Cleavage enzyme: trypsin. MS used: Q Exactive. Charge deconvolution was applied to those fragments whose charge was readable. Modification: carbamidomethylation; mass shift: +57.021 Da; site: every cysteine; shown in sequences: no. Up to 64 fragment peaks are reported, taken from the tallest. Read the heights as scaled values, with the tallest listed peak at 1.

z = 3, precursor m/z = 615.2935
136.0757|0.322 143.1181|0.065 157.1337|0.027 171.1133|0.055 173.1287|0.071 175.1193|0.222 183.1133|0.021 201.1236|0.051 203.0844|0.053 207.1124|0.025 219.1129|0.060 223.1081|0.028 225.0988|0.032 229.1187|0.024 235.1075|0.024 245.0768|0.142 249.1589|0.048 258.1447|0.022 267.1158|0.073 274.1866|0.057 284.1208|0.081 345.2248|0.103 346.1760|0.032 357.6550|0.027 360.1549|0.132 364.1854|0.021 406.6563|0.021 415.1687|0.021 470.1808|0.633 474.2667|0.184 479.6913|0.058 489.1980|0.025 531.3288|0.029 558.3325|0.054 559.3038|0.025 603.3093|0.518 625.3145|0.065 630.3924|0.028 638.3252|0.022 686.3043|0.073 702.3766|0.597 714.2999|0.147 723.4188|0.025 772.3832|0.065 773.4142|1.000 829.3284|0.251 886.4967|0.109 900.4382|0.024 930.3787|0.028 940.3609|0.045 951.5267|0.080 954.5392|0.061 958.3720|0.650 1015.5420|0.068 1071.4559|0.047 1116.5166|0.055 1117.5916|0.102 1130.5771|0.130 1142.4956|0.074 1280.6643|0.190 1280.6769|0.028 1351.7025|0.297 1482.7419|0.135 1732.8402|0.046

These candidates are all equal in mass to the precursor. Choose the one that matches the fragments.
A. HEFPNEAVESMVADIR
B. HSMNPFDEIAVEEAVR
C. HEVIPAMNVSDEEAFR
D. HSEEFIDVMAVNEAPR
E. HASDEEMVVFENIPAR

The peptide is HSMNPFDEIAVEEAVR (B). Totals of matched b and y ions: 2 for A, 21 for B, 1 for C, 2 for D and 1 for E.

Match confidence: 99%
Peak labels:
y1: 175.1193
y2: 274.1866
y3: 345.2248
y4: 474.2667
y5: 603.3093
y6: 702.3766
y7: 773.4142
y8: 886.4967
y9: 1015.5420
y10: 1130.5771
b2: 225.0988
b4: 470.1808
b5^2+: 284.1208
b6: 714.2999
b6^2+: 357.6550
b7: 829.3284
b7^2+: 415.1687
b8: 958.3720
b8^2+: 479.6913
b9: 1071.4559
b10: 1142.4956
b7-NH3^2+: 406.6563
b8-H2O: 940.3609
a6: 686.3043
a8: 930.3787
internal-AV-CO: 143.1181
internal-AV: 171.1133
internal-VE-CO: 201.1236
internal-VE: 229.1187
internal-DE: 245.0768
internal-PFD: 360.1549
internal-PFDE: 489.1980